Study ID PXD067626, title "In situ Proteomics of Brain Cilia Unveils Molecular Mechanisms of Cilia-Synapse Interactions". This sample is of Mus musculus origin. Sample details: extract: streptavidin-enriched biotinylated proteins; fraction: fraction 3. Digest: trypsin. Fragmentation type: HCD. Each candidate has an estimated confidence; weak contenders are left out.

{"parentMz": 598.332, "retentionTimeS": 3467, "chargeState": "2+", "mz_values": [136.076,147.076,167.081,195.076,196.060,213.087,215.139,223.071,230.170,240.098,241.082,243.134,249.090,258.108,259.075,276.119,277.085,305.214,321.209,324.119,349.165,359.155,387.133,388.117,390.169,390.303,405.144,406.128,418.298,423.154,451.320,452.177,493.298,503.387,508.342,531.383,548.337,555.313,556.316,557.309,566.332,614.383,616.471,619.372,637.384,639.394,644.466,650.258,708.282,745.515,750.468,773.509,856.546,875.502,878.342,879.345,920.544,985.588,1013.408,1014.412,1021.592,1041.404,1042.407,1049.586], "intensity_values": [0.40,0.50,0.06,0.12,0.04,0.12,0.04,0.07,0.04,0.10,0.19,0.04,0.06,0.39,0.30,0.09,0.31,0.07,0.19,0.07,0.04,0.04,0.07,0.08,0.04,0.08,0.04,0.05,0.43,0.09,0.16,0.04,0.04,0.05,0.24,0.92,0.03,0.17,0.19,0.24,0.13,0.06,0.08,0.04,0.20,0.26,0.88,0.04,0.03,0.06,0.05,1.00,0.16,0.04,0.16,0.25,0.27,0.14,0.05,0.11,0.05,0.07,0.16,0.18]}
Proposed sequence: (+304.21)-LLIEM(+15.99)EQ 99%
Modifications: a TMTpro tag on the N-terminus and oxidation on M5
Elemental formula: C46[13C]7H91N9[15N]2O17S
Calculated monoisotopic mass: 1194.6491 Da
Explained intensity: 61%
Backbone bonds with an ion: 6 of 6
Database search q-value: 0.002
Precursor neutral mass: 1194.649 Da
Peptide ends: one end was not made by the enzyme
Order taken from the database: none
Peak annotations: {"147.08": "y1", "215.14": "IE-CO internal", "243.13": "IE internal", "249.09": "EM(+15.99)-CO internal", "258.11": "y2-H2O", "259.08": "EM(+15.99)-H2O internal", "276.12": "y2", "277.09": "EM(+15.99) internal", "305.21": "intact tag", "359.16": "y3-CH4SO", "390.17": "IEM(+15.99) internal", "390.30": "a1", "405.14": "y3-H2O", "406.13": "y3-NH3", "418.30": "b1", "423.15": "y3", "503.39": "a2", "531.38": "b2", "566.33": "parent-CH4SO²⁺", "616.47": "a3", "644.47": "b3", "745.52": "a4", "773.51": "b4", "856.55": "b5-CH4SO", "920.54": "b5", "985.59": "b6-CH4SO", "1021.59": "a6", "1049.59": "b6"}